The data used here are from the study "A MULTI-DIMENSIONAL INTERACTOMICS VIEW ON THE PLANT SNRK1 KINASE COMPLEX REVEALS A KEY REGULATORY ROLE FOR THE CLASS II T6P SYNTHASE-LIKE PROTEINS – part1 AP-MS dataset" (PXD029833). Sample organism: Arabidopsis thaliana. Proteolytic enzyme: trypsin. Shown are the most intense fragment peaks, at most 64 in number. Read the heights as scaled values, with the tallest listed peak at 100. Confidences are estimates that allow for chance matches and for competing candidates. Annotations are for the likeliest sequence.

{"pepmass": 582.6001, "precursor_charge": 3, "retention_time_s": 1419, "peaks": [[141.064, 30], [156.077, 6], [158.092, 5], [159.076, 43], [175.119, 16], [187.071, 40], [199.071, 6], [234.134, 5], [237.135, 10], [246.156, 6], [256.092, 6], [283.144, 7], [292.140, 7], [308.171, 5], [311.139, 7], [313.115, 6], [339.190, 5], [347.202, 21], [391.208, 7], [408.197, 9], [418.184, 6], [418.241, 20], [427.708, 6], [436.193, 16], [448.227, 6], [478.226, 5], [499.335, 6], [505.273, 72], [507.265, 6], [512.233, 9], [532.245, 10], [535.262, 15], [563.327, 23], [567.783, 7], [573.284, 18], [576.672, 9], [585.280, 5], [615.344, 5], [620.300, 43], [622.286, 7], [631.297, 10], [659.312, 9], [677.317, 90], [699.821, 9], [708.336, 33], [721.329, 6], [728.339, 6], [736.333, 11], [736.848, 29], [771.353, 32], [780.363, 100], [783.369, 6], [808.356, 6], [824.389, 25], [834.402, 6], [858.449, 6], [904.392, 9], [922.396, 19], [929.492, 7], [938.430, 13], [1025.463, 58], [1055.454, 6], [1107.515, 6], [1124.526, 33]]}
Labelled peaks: {"y1": 175.119, "y2": 246.156, "y3": 347.202, "y4": 418.241, "y5": 505.273, "y6": 620.300, "y7": 677.317, "y8": 824.389, "y9": 938.430, "y10": 1025.463, "y11": 1124.526, "y12^2+": 631.297, "y14^2+": 708.336, "y15^2+": 736.848, "y16^2+": 780.363, "b2": 187.071, "b8": 721.329, "b9": 808.356, "b10": 922.396, "y1-NH3": 158.092, "y7-H2O": 659.312, "y11-NH3": 1107.515, "y14-NH3^2+": 699.821, "y15-NH3^2+": 728.339, "y16-H2O^2+": 771.353, "b3-H2O": 256.092, "b4-H2O": 313.115, "b10-H2O": 904.392, "a2": 159.076, "int. HV": 237.135, "int. PGH": 292.140, "int. PGHV": 391.208}
Sequence: GESGPGHVSNFGDSATAR [0.99]
Elemental formula: C71H108N24O28; Mass error: +1.1 ppm; Share of listed intensity explained: 74%; Bond coverage: 15 of 17; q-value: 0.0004